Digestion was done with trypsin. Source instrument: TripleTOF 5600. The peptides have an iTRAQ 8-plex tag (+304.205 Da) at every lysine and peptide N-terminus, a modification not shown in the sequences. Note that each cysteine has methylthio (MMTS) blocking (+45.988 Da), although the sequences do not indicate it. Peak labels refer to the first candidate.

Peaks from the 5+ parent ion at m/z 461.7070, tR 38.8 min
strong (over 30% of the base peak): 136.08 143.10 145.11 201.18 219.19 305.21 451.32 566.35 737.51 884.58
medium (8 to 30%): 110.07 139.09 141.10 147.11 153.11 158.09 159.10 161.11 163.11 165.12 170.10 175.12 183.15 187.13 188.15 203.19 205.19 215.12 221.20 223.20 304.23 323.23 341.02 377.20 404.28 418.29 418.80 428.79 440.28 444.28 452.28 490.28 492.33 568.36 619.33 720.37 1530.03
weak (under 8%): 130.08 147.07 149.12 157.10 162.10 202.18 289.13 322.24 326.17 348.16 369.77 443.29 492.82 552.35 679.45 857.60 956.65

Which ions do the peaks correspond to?
305.21 → tag ion
451.32 → y1
492.33 → b3²⁺
566.35 → y2
737.51 → b1
884.58 → b2

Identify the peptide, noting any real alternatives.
{"KFVIKPIDK": "98%"}